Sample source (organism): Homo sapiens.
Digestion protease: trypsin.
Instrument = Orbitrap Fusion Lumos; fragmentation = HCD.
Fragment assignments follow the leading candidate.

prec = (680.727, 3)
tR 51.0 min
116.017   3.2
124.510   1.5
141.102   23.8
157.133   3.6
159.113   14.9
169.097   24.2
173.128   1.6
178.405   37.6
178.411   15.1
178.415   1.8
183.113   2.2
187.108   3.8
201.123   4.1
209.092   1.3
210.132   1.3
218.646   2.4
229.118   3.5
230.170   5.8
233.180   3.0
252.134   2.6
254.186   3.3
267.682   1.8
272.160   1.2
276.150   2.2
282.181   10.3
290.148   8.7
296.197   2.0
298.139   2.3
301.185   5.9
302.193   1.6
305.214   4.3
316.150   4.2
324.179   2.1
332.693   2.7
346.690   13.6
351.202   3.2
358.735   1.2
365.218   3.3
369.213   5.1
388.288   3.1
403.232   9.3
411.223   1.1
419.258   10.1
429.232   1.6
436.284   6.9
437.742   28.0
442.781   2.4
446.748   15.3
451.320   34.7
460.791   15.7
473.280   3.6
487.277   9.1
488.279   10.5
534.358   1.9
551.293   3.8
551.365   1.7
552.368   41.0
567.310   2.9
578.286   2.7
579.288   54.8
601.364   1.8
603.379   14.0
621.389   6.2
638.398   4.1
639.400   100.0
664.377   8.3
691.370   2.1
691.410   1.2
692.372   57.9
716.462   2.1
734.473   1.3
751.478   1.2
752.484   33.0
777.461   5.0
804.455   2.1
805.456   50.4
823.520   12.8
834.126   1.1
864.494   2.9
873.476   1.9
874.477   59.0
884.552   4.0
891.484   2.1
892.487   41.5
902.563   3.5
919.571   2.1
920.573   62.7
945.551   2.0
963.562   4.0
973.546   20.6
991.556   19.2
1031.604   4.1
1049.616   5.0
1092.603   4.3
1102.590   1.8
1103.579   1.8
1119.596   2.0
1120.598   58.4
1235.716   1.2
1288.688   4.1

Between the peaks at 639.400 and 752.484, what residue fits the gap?
The distance between the peaks is 113.084, which fits the residue mass of leucine or isoleucine (L/I), 113.084.

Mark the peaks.
141.102 = internal PA-CO, 159.113 = internal SV-CO, 169.097 = internal PA, 173.128 = internal LS-CO, 183.113 = internal LS-H2O, 187.108 = internal SV, 201.123 = internal LS, 229.118 = internal VE, 267.682 = y2-H2O 2+, 272.160 = internal AIS, 282.181 = internal PAI, 298.139 = internal EPA, 305.214 = cleaved tag, 316.150 = internal SVE, 369.213 = internal PAIS, 411.223 = internal EPAI, 419.258 = b1, 429.232 = internal LSVE, 451.320 = y1, 460.791 = y6 2+, 534.358 = y2-H2O, 551.293 = a2, 552.368 = y2, 579.288 = b2, 621.389 = y3-H2O, 639.400 = y3, 664.377 = a3, 692.372 = b3, 734.473 = y4-H2O, 752.484 = y4, 777.461 = a4, 805.456 = b4, 823.520 = y5, 864.494 = a5, 874.477 = b5-H2O, 892.487 = b5, 902.563 = y6-H2O, 920.573 = y6, 963.562 = a6, 973.546 = b6-H2O, 991.556 = b6, 1031.604 = y7-H2O, 1049.616 = y7, 1092.603 = a7, 1102.590 = b7-H2O, 1103.579 = b7-NH3, 1120.598 = b7, 1235.716 = y9, 1288.688 = b9

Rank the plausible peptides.
* [+304.2071]-NC[+57.0215]LLSVEPAISTK[+304.2071] | confident

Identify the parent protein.
Tubulin--tyrosine ligase (TTL, Q8NG68), residues 293 to 305.

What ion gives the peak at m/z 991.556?
Peak at m/z 991.556, assigned b6: the first 6 residues (NCLLSV), charge 1+.

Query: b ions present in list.
b1, b2, b3, b4, b5, b6, b7 and b9.